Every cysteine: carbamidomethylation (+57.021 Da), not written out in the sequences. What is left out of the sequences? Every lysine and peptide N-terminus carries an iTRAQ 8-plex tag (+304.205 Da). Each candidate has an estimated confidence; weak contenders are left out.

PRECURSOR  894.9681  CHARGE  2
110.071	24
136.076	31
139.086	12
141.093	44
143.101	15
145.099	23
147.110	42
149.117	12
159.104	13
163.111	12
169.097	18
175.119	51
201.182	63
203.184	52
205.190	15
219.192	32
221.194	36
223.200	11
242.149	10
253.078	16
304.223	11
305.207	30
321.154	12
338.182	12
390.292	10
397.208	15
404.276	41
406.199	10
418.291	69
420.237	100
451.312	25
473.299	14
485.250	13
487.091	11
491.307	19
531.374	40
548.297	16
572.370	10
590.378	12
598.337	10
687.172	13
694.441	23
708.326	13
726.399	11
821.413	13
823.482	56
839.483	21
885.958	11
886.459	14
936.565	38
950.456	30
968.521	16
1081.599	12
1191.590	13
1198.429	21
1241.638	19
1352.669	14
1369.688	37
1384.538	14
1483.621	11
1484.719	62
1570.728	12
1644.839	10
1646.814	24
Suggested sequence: DQCLELQLFYR (99%)
PTMs: only the fixed ones; Formula: C73[13C]7H125N20[15N]O23S; Precursor mass error: +1.9 ppm; Share of listed intensity explained: 31%; Bond coverage: 10 of 10; From protein: Spectrin alpha chain (C7M84_018870, A0A3R7LUE4); Position in protein: 1390-1400; Taxon: Penaeus vannamei
Fragment ions: 175.119 (y1+), 338.182 (y2+), 485.250 (y3+), 598.337 (y4+), 726.399 (y5+), 839.483 (y6+), 968.521 (y7+), 1081.599 (y8+), 1241.638 (y9+), 1369.688 (y10+), 420.237 (b1+), 548.297 (b2+), 708.326 (b3+), 821.413 (b4+), 950.456 (b5+), 1191.590 (b7+), 321.154 (y2-NH3+), 1352.669 (y10-NH3+), 885.958 (precursor-H2O++), 886.459 (precursor-NH3++), 136.076 (imm. Y)

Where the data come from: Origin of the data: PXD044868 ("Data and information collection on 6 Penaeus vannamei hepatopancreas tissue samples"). This sample is of Penaeus vannamei origin. Recorded for this sample: material: hepatopancreas; treatment: white spot syndrome virus infection; time: 12 h post infection. Digestion was done with trypsin. Spectrometer: Q Exactive HF.